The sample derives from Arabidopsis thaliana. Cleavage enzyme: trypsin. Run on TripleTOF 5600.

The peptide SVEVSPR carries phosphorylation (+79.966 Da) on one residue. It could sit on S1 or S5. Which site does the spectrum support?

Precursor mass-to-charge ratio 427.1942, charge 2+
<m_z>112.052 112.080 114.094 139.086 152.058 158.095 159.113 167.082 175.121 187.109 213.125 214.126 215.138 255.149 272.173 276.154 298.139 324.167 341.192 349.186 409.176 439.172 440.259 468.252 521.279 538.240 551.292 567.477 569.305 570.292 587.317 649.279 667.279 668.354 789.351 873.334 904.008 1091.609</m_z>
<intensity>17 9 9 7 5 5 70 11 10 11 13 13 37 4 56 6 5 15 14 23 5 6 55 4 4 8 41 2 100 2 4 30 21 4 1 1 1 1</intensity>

The modified site is S5, giving SVEVS(+79.97)PR. The site that agrees with b2 at 187.109, y4 at 538.240 and y5 at 667.279 is S5 and not S1.

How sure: confident
Peak annotations:
175.12  y1
272.17  y2
439.17  y3
538.24  y4
667.28  y5
187.11  b2
158.10  y1-NH3
255.15  y2-NH3
341.19  y3-H3PO4
440.26  y4-H3PO4
569.31  y5-H3PO4
649.28  y5-H2O
298.14  b3-H2O
159.11  a2